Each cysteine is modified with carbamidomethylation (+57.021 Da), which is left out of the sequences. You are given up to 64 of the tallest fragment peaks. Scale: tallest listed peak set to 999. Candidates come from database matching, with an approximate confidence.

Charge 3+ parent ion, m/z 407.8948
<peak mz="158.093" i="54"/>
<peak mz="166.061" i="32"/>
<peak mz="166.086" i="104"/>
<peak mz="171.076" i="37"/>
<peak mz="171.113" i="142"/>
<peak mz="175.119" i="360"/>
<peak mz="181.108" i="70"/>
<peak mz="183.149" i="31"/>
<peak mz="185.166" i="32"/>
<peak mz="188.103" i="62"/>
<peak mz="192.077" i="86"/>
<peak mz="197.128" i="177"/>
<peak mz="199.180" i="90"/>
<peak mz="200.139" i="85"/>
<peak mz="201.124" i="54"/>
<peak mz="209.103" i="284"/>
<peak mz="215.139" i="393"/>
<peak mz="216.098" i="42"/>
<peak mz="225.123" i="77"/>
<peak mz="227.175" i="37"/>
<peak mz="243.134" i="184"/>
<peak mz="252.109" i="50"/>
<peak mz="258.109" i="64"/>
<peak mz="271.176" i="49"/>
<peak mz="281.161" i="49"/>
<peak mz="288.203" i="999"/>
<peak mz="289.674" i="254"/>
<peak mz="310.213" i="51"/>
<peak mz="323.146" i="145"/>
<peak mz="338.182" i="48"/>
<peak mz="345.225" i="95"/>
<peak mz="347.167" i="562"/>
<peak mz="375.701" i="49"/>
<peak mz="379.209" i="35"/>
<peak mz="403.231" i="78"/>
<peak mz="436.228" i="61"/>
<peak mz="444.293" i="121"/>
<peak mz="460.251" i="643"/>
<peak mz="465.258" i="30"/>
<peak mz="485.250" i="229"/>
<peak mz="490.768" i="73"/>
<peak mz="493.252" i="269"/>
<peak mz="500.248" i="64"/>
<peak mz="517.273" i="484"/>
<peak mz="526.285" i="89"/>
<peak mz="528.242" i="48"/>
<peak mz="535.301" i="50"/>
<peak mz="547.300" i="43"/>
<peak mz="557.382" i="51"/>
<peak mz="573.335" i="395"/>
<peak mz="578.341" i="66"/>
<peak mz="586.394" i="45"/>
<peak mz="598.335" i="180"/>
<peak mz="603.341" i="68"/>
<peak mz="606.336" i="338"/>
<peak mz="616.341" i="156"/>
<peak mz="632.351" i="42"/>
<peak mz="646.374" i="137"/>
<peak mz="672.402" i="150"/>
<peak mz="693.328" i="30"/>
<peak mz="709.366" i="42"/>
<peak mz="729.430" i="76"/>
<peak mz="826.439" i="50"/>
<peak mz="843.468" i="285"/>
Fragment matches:
  158.093 y_1-NH3
  171.113 b_2
  175.119 y_1
  181.108 internal AH-CO
  209.103 internal AH
  252.109 internal HN
  271.176 y_2-NH3
  288.203 y_2
  323.146 internal AHN
  379.209 b_4
  403.231 y_3
  436.228 internal AHNI
  465.258 a_5
  490.768 y_8++
  493.252 b_5
  500.248 y_4-NH3
  517.273 y_4
  526.285 y_9++
  578.341 a_6
  598.335 y_5-H2O
  606.336 b_6
  616.341 y_5
  729.430 y_6
  826.439 y_7-NH3
  843.468 y_7
ID: AVAHNIVNDIR (0.99)
Elemental formula: C52H88N18O16
Precursor error: +0.0 ppm
Taxon: Aquifex aeolicus
Specificity: one end was not made by the enzyme

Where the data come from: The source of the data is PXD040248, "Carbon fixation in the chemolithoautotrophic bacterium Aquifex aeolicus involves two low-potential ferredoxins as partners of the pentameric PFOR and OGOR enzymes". Source organism: Aquifex aeolicus. Experimental condition: strain: VF5; material: cells; medium: SME mineral medium with thiosulfate under H2/CO2; time: late exponential phase; extract: total protein extract (5% SDS), S-Trap digestion. The peptides come from proteins digested with trypsin. These are HCD spectra acquired on Q Exactive.